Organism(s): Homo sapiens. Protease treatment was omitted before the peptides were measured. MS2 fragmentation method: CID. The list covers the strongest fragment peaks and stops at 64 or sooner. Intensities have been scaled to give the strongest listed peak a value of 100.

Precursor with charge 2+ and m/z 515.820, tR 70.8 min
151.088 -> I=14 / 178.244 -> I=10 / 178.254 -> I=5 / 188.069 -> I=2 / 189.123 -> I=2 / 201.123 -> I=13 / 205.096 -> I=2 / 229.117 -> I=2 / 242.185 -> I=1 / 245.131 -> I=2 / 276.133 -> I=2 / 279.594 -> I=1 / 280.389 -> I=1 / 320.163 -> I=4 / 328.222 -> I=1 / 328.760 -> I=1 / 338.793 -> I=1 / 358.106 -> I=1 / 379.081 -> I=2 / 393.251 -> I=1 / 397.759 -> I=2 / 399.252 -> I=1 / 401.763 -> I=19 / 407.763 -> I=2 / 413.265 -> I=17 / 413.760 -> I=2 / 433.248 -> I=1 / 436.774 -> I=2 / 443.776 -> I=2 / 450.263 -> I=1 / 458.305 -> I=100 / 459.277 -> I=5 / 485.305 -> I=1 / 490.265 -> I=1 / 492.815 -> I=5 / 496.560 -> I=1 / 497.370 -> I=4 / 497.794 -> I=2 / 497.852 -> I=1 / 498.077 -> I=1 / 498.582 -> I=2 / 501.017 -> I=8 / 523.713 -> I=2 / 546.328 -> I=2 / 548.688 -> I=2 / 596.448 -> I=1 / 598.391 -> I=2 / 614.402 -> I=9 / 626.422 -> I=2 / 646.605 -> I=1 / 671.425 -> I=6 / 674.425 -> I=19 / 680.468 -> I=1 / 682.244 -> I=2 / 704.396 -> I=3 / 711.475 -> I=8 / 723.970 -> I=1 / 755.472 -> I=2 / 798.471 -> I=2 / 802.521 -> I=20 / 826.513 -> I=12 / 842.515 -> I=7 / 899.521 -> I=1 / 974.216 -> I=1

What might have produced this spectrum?
DIKKIIMGL, probability 99%

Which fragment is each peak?
458.31,y8++
802.52,y7+
674.43,y6+
401.76,y7++
201.12,a2+
711.48,b6+
842.52,b7+
320.16,y3+
229.12,b2+
189.12,y2+
245.13,internal IM
598.39,b5+
546.33,y5+
393.25,y7-NH3++
485.31,b4+
242.19,internal IK
433.25,y4+

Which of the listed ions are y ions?
y2, y3, y4, y5, y6, y7 and y8.

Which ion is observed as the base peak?
Peak m/z 458.305 -> y8++: the last 8 residues (IKKIIMGL), charge 2+.